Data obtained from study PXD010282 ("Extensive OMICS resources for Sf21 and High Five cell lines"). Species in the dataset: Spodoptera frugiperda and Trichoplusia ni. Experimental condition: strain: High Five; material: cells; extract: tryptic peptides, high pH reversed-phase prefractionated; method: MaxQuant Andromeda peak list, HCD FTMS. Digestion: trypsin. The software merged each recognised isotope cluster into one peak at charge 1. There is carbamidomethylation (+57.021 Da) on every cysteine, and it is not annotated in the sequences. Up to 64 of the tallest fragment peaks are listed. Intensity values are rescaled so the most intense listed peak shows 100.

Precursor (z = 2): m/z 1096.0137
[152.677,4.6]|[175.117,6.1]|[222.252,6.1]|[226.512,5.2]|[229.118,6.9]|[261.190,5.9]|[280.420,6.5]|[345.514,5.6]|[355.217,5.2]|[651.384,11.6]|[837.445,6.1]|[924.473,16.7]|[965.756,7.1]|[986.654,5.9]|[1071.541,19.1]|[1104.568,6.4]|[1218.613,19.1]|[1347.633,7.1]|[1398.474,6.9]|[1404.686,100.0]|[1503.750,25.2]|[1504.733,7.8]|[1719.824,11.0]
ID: VENESEVGEFFSADSYIIR
Chance of being right: 0.99
Alternatives: none close
Molecular formula: C97H143N23O35 | Calculated mass: 2190.0117 Da | Mass error: +0.5 ppm | Intensity explained: 76% | Cleavages seen: 11 of 18 | Protein: Supervillin-like (LOC113501174, A0A7E5WBG7) | Residues: 2009-2027 | Order not fixed by the main ion series: V1-E2, N3-E4, S5-E6, A13-D14, S15-I18
Peak assignments: y12+ = 1404.686 | y13+ = 1503.750 | y9+ = 1071.541 | y10+ = 1218.613 | y8+ = 924.473 | y5+ = 651.384 | y15+ = 1719.824 | y11+ = 1347.633 | b2+ = 229.118 | y1+ = 175.117 | y7+ = 837.445